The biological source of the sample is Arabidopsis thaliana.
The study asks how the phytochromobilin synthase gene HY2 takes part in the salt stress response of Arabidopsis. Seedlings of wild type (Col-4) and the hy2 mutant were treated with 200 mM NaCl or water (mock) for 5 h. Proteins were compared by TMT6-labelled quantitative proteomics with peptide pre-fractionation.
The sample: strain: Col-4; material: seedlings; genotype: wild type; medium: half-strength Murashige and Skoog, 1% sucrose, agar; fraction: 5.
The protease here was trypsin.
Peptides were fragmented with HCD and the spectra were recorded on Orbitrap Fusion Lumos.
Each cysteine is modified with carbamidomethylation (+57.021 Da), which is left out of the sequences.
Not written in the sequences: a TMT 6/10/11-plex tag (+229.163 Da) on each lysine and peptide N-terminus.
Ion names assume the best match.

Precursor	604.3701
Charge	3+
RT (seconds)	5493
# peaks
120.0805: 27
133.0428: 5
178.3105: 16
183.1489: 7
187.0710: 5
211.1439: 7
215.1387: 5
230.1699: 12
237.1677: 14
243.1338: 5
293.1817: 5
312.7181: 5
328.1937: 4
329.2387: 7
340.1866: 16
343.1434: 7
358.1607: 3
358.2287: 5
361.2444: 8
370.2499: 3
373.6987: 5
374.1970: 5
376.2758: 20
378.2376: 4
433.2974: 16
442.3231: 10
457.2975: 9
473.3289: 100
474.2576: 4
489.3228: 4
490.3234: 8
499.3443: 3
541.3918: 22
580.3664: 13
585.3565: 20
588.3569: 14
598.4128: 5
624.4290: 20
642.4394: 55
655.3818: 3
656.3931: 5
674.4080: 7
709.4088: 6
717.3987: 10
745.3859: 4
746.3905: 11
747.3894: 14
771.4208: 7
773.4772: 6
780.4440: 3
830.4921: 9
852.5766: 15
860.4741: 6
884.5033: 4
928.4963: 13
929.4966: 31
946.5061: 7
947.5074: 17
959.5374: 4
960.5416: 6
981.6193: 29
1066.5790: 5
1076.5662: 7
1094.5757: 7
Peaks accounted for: 183.1489 = PL-CO internal; 211.1439 = PL internal; 215.1387 = LE-CO internal; 230.1699 = intact tag; 237.1677 = y2²⁺; 243.1338 = LE internal; 329.2387 = b1; 340.1866 = PLE internal; 358.1607 = LED internal; 376.2758 = y1; 442.3231 = b2; 473.3289 = y2; 541.3918 = b3; 588.3569 = y3; 624.4290 = b4-H2O; 642.4394 = b4; 717.3987 = y4; 852.5766 = b6; 981.6193 = b7
ID: VLVTPLELEDPK
Match confidence: 0.99
Formula: C78[13C]8H145N15[15N]2O24; Error: +1.5 ppm; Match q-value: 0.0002; Measured neutral mass: 1810.088 Da
Apparently also in the isolation window: IFPSVGEAAEFGK, charge 3, m/z 604.01; its peaks: 433.2974 = y2; 490.3234 = b2; 580.3664 = y3; 674.4080 = b4; 709.4088 = y4; 773.4772 = b5; 780.4440 = y5; 959.5374 = b7